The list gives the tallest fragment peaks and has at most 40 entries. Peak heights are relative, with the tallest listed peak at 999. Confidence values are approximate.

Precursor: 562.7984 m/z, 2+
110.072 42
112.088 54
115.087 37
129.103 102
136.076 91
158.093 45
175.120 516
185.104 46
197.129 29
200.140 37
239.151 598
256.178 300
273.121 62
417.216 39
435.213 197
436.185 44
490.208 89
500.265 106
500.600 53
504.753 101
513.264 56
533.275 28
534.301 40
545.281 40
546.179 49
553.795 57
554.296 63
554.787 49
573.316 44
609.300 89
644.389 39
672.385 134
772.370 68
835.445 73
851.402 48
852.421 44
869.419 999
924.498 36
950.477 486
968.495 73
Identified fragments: imm. R-NH3 at 112.09, imm. Y at 136.08, y1-NH3 at 158.09, y1 at 175.12, b2-NH3 at 239.15, b2 at 256.18, y2-NH3 at 273.12, internal-PYGV at 417.22, y7++ at 435.21, y3-NH3 at 436.19, y8-NH3++ at 504.75, y8++ at 513.26, parent-H2O++ at 553.80, parent-H2O++ 13C at 554.30, b5 at 573.32, y5 at 609.30, a6 at 644.39, b6 at 672.39, y6 at 772.37, b7 at 835.45, y7-H2O at 851.40, y7 at 869.42, b8 at 950.48
Suggested sequence: VRPYGVYDR, probability 0.99
Mods: none
Formula: C51H77N15O14
Error: +4.3 ppm
Matched intensity: 82%
Protein match: NADH-quinone oxidoreductase subunit D (nuoD, A0A1M6KVT4)
Position in protein: 231-239
Observed mass: 1123.582 Da
Residues the ladder does not order: none

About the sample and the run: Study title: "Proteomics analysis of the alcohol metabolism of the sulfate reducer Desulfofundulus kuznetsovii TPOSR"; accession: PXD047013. Origin (species): Desulfofundulus sp. TPOSR. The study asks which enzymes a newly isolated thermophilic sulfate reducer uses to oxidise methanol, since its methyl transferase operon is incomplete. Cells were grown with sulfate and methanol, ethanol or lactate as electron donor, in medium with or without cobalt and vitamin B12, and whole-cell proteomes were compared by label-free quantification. The sample: strain: TPOSR (DSM 110707); genome: GCF_011393055.1; material: cells; treatment: lactate (20 mM) as electron donor; time: mid-exponential phase. The proteins were cleaved with trypsin. How were the spectra acquired? On Orbitrap Exploris 480, using HCD.